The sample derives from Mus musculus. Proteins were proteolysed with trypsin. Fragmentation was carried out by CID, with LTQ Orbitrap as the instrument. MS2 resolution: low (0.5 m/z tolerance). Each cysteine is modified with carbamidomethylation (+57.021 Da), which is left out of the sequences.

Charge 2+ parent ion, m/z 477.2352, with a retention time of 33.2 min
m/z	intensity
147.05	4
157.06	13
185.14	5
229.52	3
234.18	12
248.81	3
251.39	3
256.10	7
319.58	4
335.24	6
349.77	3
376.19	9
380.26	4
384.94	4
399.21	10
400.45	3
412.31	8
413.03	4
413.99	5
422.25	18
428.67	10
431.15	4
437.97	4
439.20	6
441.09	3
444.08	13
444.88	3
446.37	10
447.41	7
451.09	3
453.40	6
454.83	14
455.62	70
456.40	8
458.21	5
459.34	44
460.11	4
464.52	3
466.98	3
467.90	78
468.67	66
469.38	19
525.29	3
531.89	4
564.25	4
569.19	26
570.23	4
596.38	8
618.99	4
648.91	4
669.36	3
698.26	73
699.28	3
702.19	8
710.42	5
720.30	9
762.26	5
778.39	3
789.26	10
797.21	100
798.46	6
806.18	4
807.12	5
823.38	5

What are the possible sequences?
(+43.01)-IVEM(+15.99)STSK
ID confidence: 85%

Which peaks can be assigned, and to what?
y1 147.05, b1 157.06, y2 234.18, b2 256.10, y3 335.24, y7 2+ 399.21, y4 422.25, precursor-H2O 2+ 467.90, y5 569.19, y5 M+1 570.23, y6 698.26, y6 M+1 699.28, b6-H2O 702.19, b6 720.30, b7-H2O 789.26, y7 797.21